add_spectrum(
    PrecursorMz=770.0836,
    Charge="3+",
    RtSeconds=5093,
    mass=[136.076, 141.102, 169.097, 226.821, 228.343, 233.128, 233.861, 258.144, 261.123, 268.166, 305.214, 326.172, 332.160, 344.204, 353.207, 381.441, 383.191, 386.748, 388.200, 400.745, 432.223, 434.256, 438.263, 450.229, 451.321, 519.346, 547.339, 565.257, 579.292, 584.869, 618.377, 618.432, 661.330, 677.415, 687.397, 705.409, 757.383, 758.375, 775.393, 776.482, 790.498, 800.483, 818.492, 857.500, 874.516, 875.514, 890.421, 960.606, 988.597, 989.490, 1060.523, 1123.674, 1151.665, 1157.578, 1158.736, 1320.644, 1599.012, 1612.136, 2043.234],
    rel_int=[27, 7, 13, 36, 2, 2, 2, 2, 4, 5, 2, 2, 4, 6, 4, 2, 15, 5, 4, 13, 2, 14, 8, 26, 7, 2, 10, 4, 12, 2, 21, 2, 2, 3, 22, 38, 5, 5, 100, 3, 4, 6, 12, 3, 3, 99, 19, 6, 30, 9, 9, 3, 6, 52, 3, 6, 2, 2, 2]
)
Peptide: [TMTpro]-Q[Deamidated]IASLGIYPAVDPLDSTSR - very high
Modified residues: a TMTpro tag on the N-terminus and deamidation on Q1
Formula: C96[13C]7H167N23[15N]2O34
Theoretical neutral mass: 2307.2283 Da
Precursor error: +0.3 ppm
Intensity explained: 84%
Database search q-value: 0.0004
Precursor neutral mass: 2307.229 Da
Stretches of unproven order: P13-L14, S16-R19
Peak assignments:
imm(Y)	136.076
internal-PA-CO	141.102
internal-PA	169.097
internal-YP-CO	233.128
internal-SLG	258.144
internal-YP	261.123
internal-PAV	268.166
whole tag	305.214
internal-DPL	326.172
internal-YPA	332.160
internal-PAVD	383.191
y7^2	388.200
y4-H2O	432.223
b1	434.256
y4	450.229
a2	519.346
b2	547.339
y5	565.257
y11^2	579.292
b3	618.377
a4	677.415
b4-H2O	687.397
b4	705.409
y7-H2O	757.383
y7	775.393
a5	790.498
b5-H2O	800.483
b5	818.492
b6-H2O	857.500
b6	875.514
y8	890.421
a7	960.606
b7	988.597
y9	989.490
y10	1060.523
b8	1151.665
y11	1157.578
y12	1320.644

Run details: Proteins were proteolysed with trypsin. Run on Orbitrap Fusion Lumos.